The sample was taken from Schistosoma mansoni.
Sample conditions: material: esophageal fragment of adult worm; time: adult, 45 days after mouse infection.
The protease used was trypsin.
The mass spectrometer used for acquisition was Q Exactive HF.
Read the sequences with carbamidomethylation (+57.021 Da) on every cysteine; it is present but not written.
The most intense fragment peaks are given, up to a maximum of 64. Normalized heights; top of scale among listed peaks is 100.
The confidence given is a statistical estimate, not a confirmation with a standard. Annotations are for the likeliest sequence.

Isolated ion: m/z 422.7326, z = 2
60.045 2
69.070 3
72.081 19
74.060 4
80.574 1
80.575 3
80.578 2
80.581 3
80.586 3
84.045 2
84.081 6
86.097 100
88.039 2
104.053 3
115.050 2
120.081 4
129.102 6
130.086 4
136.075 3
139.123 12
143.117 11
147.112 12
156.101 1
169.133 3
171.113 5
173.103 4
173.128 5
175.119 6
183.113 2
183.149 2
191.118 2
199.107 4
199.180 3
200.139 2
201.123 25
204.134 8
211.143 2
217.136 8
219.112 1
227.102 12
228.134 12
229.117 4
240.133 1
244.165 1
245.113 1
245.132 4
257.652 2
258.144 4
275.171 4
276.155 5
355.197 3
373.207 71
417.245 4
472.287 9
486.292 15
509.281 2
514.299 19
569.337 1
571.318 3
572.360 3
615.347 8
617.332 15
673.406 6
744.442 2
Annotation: 147.112 is y1, 276.155 is y2, 373.207 is y3, 486.292 is y4, 617.332 is y5, 115.050 is b2, 228.134 is b3, 129.102 is y1-18, 130.086 is y1-17, 258.144 is y2-18, 355.197 is y3-18, 200.139 is a3, 143.117 is int. GI-28, 171.113 is int. GI, 183.149 is int. IP-28, 199.107 is int. PE-28, 211.143 is int. IP, 217.136 is int. IM-28, 227.102 is int. PE, 245.132 is int. IM, 84.045 is imm. E-18, 84.081 is imm. K-17, 86.097 is imm. L/I, 104.053 is imm. M
Best candidate: GGIMIPEK (confident)
Modifications: none
Chemical formula: C37H65N9O11S
Calculated mass: 843.4524 Da
Precursor error: -2.1 ppm
Backbone bonds with an ion: 6 of 7
Protein match: 10 kDa heat shock protein, mitochondrial (G4VML2)
Organism: Schistosoma mansoni